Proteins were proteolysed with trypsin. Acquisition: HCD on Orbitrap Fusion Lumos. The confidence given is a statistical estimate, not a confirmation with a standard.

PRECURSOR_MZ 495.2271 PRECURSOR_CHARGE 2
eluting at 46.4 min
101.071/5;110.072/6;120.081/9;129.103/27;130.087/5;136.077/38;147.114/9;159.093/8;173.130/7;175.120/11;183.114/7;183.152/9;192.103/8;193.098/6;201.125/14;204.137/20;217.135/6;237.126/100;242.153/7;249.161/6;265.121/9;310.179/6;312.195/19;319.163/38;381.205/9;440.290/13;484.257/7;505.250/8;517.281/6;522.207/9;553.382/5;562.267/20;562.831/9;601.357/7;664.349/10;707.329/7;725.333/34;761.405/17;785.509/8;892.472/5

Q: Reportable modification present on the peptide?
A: Yes, it bears deamidation on N6.

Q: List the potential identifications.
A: TYYGWN[+0.9840]GK (confidence 99%)

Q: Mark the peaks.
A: 129.103 is y1-H2O; 130.087 is y1-NH3; 136.077 is Y immonium; 147.114 is y1; 159.093 is W immonium; 204.137 is y2; 237.126 is a2; 265.121 is b2; 319.163 is y3; 505.250 is y4; 522.207 is YGWN[+0.9840] internal; 562.267 is y5; 725.333 is y6

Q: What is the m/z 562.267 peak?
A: m/z 562.267 represents y5, namely the last 5 residues (GWNGK), charge 1+.

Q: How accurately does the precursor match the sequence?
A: Theory gives m/z 495.2218; the error is then +10.7 ppm.

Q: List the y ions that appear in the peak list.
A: y1, y2, y3, y4, y5 and y6.